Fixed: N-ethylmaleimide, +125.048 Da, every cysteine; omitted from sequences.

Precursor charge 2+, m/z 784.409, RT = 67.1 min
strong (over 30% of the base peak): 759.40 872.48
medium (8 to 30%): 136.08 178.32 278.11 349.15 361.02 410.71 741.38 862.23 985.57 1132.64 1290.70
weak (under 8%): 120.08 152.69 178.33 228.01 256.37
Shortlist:
* YNASFILPVSSANGK [90%]
Mods: none; Matched intensity: 77%; Cleavages seen: 6 of 14; Measured neutral mass: 1566.803 Da
Fragment annotation: 120.08 is Imm-F, 136.08 is Imm-Y, 278.11 is b2, 349.15 is b3, 741.38 is y8-H2O, 759.40 is y8, 872.48 is y9, 985.57 is y10, 1132.64 is y11, 1290.70 is y13

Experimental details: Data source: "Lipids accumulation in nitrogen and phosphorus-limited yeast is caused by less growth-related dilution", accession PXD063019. The study's record names Yarrowia lipolytica and Rhodotorula toruloides. Recorded for this sample: strain: IFO0880; material: cells; method: label-free data-dependent acquisition, Orbitrap Fusion Lumos. The protease used was trypsin. Fragmented by HCD.